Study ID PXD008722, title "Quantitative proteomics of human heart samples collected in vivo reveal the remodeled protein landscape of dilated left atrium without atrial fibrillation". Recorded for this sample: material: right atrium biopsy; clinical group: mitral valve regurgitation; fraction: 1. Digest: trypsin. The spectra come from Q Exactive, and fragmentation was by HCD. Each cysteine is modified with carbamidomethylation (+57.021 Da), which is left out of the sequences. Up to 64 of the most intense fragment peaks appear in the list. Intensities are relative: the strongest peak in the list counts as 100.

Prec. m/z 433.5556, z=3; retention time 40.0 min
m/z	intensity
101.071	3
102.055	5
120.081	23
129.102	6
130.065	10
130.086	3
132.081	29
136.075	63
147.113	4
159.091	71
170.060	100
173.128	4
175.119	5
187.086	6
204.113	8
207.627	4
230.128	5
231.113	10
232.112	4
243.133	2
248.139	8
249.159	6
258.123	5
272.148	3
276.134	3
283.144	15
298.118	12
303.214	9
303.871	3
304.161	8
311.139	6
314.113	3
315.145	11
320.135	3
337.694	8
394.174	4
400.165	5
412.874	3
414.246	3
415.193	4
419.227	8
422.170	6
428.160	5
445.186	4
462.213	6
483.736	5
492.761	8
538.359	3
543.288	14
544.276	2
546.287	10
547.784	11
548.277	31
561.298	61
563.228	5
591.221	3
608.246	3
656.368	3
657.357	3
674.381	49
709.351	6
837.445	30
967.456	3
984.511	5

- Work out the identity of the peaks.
  147.11 [y1], 303.21 [y2], 561.30 [y4], 674.38 [y5], 337.69 [y5(2+)], 837.45 [y6], 419.23 [y6(2+)], 984.51 [y7], 492.76 [y7(2+)], 315.15 [b2], 462.21 [b3], 129.10 [y1-H2O], 130.09 [y1-NH3], 414.25 [y3-H2O], 207.63 [y3-H2O(2+)], 543.29 [y4-H2O], 544.28 [y4-NH3], 272.15 [y4-H2O(2+)], 656.37 [y5-H2O], 657.36 [y5-NH3], 547.78 [y8-H2O(2+)], 548.28 [y8-NH3(2+)], 298.12 [b2-NH3], 445.19 [b3-NH3], 608.25 [b4-NH3], 243.13 [internal LE], 248.14 [internal QF-CO], 276.13 [internal QF], 283.14 [internal FY-CO], 311.14 [internal FY], 415.19 [internal EER], 101.07 [Imm-Q], 102.06 [Imm-E], 120.08 [Imm-F], 136.08 [Imm-Y], 159.09 [Imm-W]

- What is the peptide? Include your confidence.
  1. WQFYLEERK - firm